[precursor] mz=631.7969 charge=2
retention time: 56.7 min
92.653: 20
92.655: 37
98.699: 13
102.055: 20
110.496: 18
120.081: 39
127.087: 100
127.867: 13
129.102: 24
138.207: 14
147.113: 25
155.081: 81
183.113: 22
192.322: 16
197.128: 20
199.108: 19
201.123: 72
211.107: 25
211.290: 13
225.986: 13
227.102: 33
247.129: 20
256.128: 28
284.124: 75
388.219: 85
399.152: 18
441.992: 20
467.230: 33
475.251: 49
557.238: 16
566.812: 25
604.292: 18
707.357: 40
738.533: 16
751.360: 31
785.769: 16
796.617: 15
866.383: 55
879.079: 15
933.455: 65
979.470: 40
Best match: GPEIDFESPSGK
Posterior probability: 0.99
PTMs: none | Monoisotopic mass: 1261.5826 Da | Mass error: -2.7 ppm | Share of listed intensity explained: 55% | From protein: AHNAK nucleoprotein (AHNAK, A0A671VWS5) | Residues the ladder does not order: G1-P2, P9-G11
Annotation: {"y1": 147.113, "y4": 388.219, "y5": 475.251, "y6": 604.292, "y7": 751.360, "y8": 866.383, "y9": 979.470, "b2": 155.081, "b3": 284.124, "y1-H2O": 129.102, "a2": 127.087, "a3": 256.128, "PE-CO internal": 199.108, "PE internal": 227.102, "immonium E": 102.055, "immonium F": 120.081}

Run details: Biological source: Sparus aurata. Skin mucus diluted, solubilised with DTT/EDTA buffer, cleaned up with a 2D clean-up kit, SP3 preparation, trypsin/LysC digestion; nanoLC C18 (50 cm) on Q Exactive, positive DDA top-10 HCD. Sample details: material: skin mucus; treatment: hypoxia. The proteins underwent trypsin digestion. The mass spectrometer used for acquisition was Q Exactive.